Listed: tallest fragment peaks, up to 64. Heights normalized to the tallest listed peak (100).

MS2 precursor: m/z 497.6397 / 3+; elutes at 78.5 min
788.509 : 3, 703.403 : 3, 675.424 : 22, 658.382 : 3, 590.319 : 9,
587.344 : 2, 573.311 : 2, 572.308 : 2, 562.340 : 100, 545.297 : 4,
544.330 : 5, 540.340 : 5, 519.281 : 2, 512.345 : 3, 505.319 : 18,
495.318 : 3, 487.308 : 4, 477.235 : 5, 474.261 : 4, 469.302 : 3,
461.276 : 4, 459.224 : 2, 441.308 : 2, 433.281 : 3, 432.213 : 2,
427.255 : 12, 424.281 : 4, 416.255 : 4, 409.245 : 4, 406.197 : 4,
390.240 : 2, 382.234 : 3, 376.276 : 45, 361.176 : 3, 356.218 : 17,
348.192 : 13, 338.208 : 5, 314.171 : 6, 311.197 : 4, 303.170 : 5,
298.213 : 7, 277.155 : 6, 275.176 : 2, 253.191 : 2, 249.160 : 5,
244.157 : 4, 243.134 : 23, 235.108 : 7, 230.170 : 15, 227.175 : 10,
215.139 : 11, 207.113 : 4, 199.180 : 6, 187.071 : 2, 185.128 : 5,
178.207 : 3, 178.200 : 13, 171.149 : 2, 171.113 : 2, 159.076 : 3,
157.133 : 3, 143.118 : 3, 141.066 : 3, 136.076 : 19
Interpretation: LELLAYLLGEK(tmt) (prob. 0.99)
Mods: a TMT 6/10/11-plex tag on K11 | Theoretical neutral mass: 1489.8959 Da | Precursor mass error: +0.9 ppm | Bonds covered: 9 of 10 | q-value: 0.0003 | Protein: Glutathione S-transferase kappa 1 (Gstk1, Q9DCM2) | Species: Mus musculus | Observed mass: 1489.897 Da
Annotated peaks: 136.076 = imm(Y); 143.118 = internal LG-CO; 157.133 = internal LA-CO; 159.076 = internal GE-CO; 171.113 = internal LG; 185.128 = internal LA; 187.071 = internal GE; 199.180 = internal LL-CO; 207.113 = internal AY-CO; 215.139 = a2; 227.175 = internal LL; 230.170 = tag ion; 235.108 = internal AY; 243.134 = b2; 244.157 = y2-H2O++; 249.160 = internal YL-CO; 277.155 = internal YL; 298.213 = internal LLA; 338.208 = b3-H2O; 348.192 = internal LAY; 356.218 = b3; 376.276 = y1; 390.240 = internal YLL; 427.255 = internal ELLA; 441.308 = a4; 461.276 = internal LLAY; 469.302 = b4; 487.308 = y2-H2O; 505.319 = y2; 512.345 = a5; 540.340 = b5; 544.330 = y3-H2O; 562.340 = y3; 675.424 = y4; 703.403 = b6; 788.509 = y5

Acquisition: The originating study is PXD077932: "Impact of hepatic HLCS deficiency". The origin of the sample is Mus musculus. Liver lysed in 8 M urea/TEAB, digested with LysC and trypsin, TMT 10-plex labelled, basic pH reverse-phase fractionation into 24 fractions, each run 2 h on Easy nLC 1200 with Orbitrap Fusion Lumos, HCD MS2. The sample: run type: fraction series; material: liver; genotype: Hlcs floxed; time: 24 h fasted; tmt mix: eGFP-injected control and iCre-injected Hlcs liver knockout; fraction: 11. Digest: trypsin. Spectra were recorded on Orbitrap Fusion Lumos using HCD fragmentation.